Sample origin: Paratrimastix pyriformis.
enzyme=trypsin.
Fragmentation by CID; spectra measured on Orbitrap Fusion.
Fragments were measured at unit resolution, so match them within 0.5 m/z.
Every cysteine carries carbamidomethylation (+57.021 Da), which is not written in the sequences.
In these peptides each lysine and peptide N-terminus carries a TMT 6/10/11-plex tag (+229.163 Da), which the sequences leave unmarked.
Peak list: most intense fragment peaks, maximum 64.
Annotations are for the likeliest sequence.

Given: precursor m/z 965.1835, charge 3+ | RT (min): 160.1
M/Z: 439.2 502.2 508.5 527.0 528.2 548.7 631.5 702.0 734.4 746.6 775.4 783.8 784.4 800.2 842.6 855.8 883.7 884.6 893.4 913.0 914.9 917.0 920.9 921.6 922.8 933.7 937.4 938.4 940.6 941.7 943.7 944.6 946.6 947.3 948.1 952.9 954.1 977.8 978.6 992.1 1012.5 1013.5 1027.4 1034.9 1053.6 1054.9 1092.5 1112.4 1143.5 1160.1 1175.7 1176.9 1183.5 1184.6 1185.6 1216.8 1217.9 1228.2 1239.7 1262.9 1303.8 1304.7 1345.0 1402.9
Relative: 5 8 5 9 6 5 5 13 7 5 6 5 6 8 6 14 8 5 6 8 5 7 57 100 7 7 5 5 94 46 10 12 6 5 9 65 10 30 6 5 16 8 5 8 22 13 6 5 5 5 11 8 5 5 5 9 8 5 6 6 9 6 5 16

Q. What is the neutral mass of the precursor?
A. 2892.529 Da, which is the difference m/z − 1.00728 multiplied by 3.

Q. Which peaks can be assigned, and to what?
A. 631.5 [y5] | 940.6 [y8] | 1053.6 [y9] | 1216.8 [y10] | 1345.0 [y11] | 746.6 [y12++] | 1183.5 [y19++] | 784.4 [b5] | 1012.5 [b7] | 1175.7 [b8] | 1303.8 [b9] | 1402.9 [b10] | 702.0 [b10++] | 920.9 [b13++] | 977.8 [b14++] | 1013.5 [b7 M+1] | 1217.9 [y10 M+1] | 1304.7 [b9 M+1]

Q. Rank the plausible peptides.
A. VAQQQEVYQVM(ox)QYIPVIEDIVR (99%)

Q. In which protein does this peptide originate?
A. Uncharacterized protein (PAPYR_829, A0ABQ8UW42), residues 543 to 564.

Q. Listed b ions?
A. b5, b7, b8, b9, b10, b13 and b14.